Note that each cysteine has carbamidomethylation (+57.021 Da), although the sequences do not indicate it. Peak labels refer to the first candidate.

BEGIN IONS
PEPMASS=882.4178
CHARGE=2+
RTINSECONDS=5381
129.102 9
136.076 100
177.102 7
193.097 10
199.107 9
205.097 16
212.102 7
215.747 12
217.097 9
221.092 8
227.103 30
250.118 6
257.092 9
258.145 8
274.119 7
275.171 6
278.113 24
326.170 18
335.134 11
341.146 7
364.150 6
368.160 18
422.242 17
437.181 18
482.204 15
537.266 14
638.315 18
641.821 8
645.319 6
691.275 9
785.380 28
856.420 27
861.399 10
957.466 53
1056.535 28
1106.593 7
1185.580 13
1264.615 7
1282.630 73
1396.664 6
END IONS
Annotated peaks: 275.171: y2 +QK; 422.242: y3 +F; 537.266: y4 +D; 638.315: y5 +T; 785.380: y6 +F; 856.420: y7 +A; 957.466: y8 +T; 1056.535: y9 +V; 1185.580: y10 +E; 1282.630: y11 +P; 641.821: y11++; 1396.664: y12 +N; 205.097: b2 +FG; 368.160: b3 +Y; 482.204: b4 +N; 129.102: y1-H2O; 258.145: y2-NH3; 1264.615: y11-H2O; 691.275: b6-NH3; 177.102: a2; 193.097: internal-GY-CO; 199.107: internal-PE-CO; 212.102: internal-NP; 221.092: internal-GY; 227.103: internal-PE; 250.118: internal-YN-CO; 278.113: internal-YN; 326.170: internal-PEV; 335.134: internal-GYN; 341.146: internal-NPE; 364.150: internal-FTD; 645.319: internal-PEVTAF; 136.076: imm(Y)
Proposed peptides:
  FGYNPEVTAFTDFQK, secure, 99%
PTMs: none
Elemental formula: C83H114N18O25
Calculated mass: 1762.8203 Da
Error: +0.5 ppm
Share of listed intensity explained: 90%
Cleavages seen: 12 of 14
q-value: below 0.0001
Observed mass: 1762.821 Da

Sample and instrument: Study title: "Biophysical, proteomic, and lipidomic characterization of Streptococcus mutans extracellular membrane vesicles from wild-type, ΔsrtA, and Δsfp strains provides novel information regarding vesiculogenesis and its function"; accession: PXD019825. The sample under study is from Streptococcus mutans serotype C. Sample details: material: cytoplasmic membrane; medium: Terleckyj defined medium; genotype: srtA deletion. enzyme=trypsin. MS/MS acquired on Q Exactive HF.